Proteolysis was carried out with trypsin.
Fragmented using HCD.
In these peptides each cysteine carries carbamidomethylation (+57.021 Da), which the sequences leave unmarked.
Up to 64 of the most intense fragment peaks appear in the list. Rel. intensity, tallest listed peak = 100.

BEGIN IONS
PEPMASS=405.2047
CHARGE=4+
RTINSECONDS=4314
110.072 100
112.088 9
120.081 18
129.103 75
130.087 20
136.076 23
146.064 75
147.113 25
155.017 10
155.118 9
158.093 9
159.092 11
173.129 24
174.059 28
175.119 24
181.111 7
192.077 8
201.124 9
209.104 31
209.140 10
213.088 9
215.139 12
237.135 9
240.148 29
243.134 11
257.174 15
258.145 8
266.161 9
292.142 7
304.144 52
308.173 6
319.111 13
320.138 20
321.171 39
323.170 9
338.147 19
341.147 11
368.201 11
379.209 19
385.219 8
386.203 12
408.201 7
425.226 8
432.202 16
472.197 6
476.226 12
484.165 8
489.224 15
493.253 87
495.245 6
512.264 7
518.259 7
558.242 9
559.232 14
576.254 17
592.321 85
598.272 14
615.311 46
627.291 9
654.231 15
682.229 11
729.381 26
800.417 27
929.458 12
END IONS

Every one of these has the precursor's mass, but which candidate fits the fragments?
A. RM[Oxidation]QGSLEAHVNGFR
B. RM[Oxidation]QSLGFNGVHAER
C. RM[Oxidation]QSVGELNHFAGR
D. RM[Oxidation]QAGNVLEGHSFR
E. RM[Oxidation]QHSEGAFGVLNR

A, peptide RM[Oxidation]QGSLEAHVNGFR.

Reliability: very strong, 99%
Fragment annotation:
110.072	imm H
112.088	imm R-NH3
120.081	imm F
158.093	y1-NH3
173.129	internal SL-CO
175.119	y1
201.124	internal SL
209.104	internal AH
209.140	internal HV-CO
215.139	internal LE-CO
237.135	internal HV
240.148	b2-CH4SO
243.134	internal LE
258.145	internal GSL
304.144	b2
308.173	internal AHV
320.138	internal EAH-H2O
338.147	internal EAH
379.209	y3
386.203	internal QGSL
408.201	internal HVNG
425.226	b4-CH4SO
432.202	b3
472.197	b4-NH3
476.226	y4-NH3
489.224	b4
493.253	y4
558.242	b5-H2O
559.232	b5-NH3
576.254	b5
592.321	y5
729.381	y6
800.417	y7
929.458	y8